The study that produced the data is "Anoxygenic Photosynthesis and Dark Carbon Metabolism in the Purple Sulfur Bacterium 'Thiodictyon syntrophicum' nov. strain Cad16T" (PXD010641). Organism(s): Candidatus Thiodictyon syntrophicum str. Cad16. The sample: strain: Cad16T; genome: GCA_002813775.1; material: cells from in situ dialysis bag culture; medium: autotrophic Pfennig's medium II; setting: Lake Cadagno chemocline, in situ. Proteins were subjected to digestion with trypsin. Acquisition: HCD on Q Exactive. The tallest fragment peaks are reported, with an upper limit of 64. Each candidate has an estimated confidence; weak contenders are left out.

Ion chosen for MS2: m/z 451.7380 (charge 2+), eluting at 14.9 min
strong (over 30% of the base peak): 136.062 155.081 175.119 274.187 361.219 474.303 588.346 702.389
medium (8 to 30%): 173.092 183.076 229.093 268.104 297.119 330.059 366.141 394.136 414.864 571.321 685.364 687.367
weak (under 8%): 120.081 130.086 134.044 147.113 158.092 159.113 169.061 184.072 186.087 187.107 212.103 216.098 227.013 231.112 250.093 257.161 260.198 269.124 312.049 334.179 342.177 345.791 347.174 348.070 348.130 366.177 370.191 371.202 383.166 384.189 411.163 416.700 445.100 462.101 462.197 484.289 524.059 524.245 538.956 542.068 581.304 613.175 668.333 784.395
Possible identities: {"EANNLSVR": 0.99}
Modified residues: none | Chemical formula: C36H63N13O14 | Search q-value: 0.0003 | From protein: Flagellar biosynthesis protein FlgM (THSYN_11240, A0A2K8U7A9) | Order not fixed by the main ion series: E1-A2
Marked peaks: 158.092 y1-NH3+, 159.113 int. SV-CO, 173.092 a2+, 175.119 y1+, 183.076 b2-H2O+, 186.087 int. AN, 187.107 int. SV, 229.093 int. NN, 257.161 y2-NH3+, 274.187 y2+, 297.119 b3-H2O+, 342.177 int. NNL, 361.219 y3+, 411.163 b4-H2O+, 474.303 y4+, 524.245 b5-H2O+, 571.321 y5-NH3+, 588.346 y5+, 685.364 y6-NH3+, 702.389 y6+